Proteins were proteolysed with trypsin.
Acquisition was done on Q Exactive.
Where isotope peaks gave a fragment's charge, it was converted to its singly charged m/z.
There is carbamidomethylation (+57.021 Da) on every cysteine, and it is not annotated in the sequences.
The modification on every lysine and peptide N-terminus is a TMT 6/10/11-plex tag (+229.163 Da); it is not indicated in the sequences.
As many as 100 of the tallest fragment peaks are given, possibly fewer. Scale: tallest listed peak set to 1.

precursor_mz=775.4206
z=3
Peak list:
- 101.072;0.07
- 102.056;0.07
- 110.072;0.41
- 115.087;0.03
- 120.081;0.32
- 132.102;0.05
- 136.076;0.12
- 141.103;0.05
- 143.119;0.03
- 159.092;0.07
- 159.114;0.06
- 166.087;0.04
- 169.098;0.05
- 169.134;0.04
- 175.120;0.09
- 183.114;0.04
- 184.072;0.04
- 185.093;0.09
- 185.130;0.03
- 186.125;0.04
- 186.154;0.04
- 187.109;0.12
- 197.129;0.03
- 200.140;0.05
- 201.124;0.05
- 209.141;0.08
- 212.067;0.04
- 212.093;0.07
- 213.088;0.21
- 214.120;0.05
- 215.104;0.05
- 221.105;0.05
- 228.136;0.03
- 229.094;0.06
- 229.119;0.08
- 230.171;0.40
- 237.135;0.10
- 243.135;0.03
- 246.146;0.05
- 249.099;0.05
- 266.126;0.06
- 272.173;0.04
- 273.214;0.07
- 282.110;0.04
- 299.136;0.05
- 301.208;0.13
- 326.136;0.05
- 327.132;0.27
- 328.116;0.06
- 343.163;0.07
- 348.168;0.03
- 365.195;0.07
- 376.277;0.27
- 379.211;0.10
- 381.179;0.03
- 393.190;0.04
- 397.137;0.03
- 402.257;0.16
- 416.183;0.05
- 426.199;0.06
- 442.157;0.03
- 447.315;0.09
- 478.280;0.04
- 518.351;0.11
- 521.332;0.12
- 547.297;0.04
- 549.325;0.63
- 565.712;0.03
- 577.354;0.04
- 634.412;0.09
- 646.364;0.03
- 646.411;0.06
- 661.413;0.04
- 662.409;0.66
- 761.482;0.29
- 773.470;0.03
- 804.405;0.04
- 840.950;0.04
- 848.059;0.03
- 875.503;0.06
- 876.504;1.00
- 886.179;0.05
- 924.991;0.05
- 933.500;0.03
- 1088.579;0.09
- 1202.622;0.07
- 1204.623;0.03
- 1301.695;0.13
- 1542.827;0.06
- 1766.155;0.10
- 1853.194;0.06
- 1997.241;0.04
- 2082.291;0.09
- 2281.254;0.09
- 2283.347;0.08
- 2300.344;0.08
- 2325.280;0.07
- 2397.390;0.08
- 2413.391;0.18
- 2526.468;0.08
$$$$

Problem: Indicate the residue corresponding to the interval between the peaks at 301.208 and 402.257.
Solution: Gap: 101.049 | Match: threonine (T) | Residue mass: 101.048

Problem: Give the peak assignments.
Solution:
132.102: y1+ +L
246.146: y2+ +N
301.208: b1+ +A
402.257: b2+ +T
549.325: b3+ +F
662.409: b4+ +I
761.482: b5+ +V
876.504: b6+ +D
1088.579: b8+ +PD
1202.622: b9+ +N
1301.695: b10+ +V
1542.827: b12+ +IQ
933.500: b15++ +HVS
228.136: y2-H2O+
229.119: y2-NH3+
343.163: y3-NH3+
924.991: b15-NH3++
273.214: a1+
521.332: a3+
634.412: a4+
159.114: int. VS-CO
169.098: int. VS-H2O
185.093: int. DP-CO
186.125: int. NV-CO
187.109: int. VS
209.141: int. HV-CO
213.088: int. DP
214.120: int. NV
215.104: int. VD
229.094: int. NN
237.135: int. HV
266.126: int. QH
327.132: int. PDN
328.116: int. DPD
365.195: int. QHV
379.211: int. IQH
426.199: int. PDNV
442.157: int. DPDN
478.280: int. VIQH
101.072: imm Q
110.072: imm H
120.081: imm F
230.171: cleaved tag

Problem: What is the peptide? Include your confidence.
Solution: ATFIVDPDNVIQHVSVNNL
Confidence in the match: firm, 99%

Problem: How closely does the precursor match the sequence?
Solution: The calculated m/z comes out at 775.4198, for an error of +1.1 ppm.

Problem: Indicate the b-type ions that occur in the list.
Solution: b1, b2, b3, b4, b5, b6, b8, b9, b10, b12 and b15.

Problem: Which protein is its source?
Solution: Alkyl hydroperoxide reductase C (H16_A1460, Q0KBM6), residues 131 to 149.

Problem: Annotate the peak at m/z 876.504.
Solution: Peak m/z 876.504 -> b6+: the first 6 residues (ATFIVD), charge 1+.